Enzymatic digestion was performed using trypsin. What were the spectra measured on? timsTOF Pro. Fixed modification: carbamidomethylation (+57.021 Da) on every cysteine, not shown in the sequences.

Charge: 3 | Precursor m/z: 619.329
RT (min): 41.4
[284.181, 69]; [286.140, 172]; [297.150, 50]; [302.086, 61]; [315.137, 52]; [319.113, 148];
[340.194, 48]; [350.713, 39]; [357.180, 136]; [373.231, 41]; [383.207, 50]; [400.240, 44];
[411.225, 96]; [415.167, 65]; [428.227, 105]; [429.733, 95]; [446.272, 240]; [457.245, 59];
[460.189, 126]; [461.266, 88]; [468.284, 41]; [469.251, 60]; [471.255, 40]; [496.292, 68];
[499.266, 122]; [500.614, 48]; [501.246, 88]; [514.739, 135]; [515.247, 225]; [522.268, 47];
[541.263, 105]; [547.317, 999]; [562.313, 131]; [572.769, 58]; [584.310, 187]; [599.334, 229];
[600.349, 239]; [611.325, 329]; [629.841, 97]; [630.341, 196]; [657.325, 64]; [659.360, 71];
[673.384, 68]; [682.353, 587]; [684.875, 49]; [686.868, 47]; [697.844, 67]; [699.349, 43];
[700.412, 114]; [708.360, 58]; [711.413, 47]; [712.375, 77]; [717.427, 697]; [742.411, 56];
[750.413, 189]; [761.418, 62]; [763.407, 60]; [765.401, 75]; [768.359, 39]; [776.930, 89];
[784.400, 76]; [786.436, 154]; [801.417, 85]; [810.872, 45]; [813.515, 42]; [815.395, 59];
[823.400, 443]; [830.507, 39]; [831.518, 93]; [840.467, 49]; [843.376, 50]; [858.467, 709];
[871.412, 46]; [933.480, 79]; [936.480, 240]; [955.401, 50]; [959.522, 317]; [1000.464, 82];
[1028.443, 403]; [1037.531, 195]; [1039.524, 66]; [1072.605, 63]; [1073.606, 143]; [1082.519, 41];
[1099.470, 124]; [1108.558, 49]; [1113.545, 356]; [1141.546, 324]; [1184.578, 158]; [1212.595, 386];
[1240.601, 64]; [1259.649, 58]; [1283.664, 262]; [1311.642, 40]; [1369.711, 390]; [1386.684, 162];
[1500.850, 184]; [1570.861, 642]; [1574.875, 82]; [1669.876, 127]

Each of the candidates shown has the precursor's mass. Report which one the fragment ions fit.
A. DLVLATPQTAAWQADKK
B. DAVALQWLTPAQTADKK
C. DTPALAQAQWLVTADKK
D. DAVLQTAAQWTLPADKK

B, sequence DAVALQWLTPAQTADKK. Ion matches (b and y): 2 for A, 13 for B, 3 for C and 3 for D.

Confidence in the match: 90%
Fragment assignments:
b3	286.140
b4	357.180
internal LQW	428.227
y8(2+)	429.733
y4	461.266
y9-H2O(2+)	471.255
internal ALQW	499.266
y5	562.313
y11(2+)	629.841
y12-H2O(2+)	684.875
y13(2+)	750.413
y7	761.418
y14-H2O(2+)	776.930
b7	784.400
y8-H2O	840.467
y8	858.467
y9	959.522
y10	1072.605
y12-NH3	1369.711
y14	1570.861